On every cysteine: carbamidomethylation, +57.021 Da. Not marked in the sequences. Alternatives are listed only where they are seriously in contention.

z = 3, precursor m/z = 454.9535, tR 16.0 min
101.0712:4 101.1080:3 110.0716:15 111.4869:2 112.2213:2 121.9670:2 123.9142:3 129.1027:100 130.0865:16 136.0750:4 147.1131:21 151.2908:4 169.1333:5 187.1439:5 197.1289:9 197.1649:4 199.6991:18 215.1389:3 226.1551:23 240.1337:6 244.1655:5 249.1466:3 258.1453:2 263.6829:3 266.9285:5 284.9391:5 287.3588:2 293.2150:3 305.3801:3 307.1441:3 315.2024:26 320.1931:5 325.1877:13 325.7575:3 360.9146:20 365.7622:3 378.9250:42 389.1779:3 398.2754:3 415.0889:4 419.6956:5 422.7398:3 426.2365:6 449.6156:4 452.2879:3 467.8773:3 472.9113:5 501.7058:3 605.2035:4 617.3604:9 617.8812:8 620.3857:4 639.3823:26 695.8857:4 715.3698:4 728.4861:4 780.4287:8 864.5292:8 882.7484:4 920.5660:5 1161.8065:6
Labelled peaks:
* 147.1131 = y1
* 315.2024 = y3
* 639.3823 = y6
* 320.1931 = y6(2+)
* 864.5292 = y8
* 617.8812 = y11(2+)
* 129.1027 = y1-H2O
* 130.0865 = y1-NH3
* 426.2365 = y4-NH3
* 452.2879 = b8-NH3(2+)
* 101.1080 = a1
* 325.1877 = int(PVQ)
* 101.0712 = immonium Q
Call: KLEKPKPVQPAK
Estimated confidence: 90%
Elemental formula: C63H111N17O16; Theoretical neutral mass: 1361.8395 Da; Mass error: -0.6 ppm; Matched intensity: 45%; Bond coverage: 5 of 11; Precursor neutral mass: 1361.839 Da; Order taken from the database: L2-K4, P5-K6, P7-Q9, P10-A11

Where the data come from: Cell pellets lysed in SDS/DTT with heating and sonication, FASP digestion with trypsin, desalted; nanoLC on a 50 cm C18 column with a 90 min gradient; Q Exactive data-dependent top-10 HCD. Sample conditions: organism: Treponema phagedenis; material: cell pellet. The protein sample was treated with trypsin for digestion. Instrument for these spectra: Q Exactive.